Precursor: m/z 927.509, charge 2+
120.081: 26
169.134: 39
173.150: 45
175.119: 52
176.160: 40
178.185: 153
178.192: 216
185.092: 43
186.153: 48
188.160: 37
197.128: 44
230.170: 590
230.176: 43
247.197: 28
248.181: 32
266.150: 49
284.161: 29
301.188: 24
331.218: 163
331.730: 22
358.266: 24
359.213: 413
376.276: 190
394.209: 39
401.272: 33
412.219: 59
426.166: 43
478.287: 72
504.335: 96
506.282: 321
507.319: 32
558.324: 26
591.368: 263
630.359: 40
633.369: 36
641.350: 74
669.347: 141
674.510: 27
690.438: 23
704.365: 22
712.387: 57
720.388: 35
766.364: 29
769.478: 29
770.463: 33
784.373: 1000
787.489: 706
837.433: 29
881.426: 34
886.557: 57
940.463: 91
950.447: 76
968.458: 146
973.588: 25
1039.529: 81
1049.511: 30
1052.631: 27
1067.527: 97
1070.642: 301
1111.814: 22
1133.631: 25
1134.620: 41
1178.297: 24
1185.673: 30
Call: (+229.16)-EFYDPSVPVSQK(+229.16) [0.99]
Chemical formula: C80[13C]8H134N16[15N]2O25
Bonds covered: 11 of 11
Precursor neutral mass: 1853.003 Da
Assigned peaks:
- y1, 376.276
- y2, 504.335
- y3, 591.368
- y4, 690.438
- y5, 787.489
- y6, 886.557
- y7, 973.588
- y8, 1070.642
- y9, 1185.673
- b1, 359.213
- b2, 506.282
- b3, 669.347
- b4, 784.373
- b5, 881.426
- b6, 968.458
- b7, 1067.527
- y1-H2O, 358.266
- y5-H2O, 769.478
- y5-NH3, 770.463
- y8-H2O, 1052.631
- b4-H2O, 766.364
- b6-H2O, 950.447
- b7-H2O, 1049.511
- a1, 331.218
- a2, 478.287
- a3, 641.350
- a6, 940.463
- a7, 1039.529
- VP-CO internal, 169.134
- PS internal, 185.092
- VP internal, 197.128
- PSV-H2O internal, 266.150
- PSV internal, 284.161
- PVSQ internal, 412.219
- FYD internal, 426.166
- imm F, 120.081
- cleaved tag, 230.170

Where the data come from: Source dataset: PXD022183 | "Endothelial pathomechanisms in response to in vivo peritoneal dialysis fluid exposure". The sample derives from Homo sapiens. The study examines how exposure to conventional glucose-based peritoneal dialysis fluid changes the proteome of peritoneal vascular endothelium. Omental arterioles were micro-dissected from biopsies of children on peritoneal dialysis and of age-matched controls with normal renal function, then compared by TMT multiplexed proteomics; a parallel in vitro endothelial cell model tested dialysis fluid with and without alanyl-glutamine. The proteins underwent trypsin digestion. How were the spectra acquired? On Q Exactive, using HCD.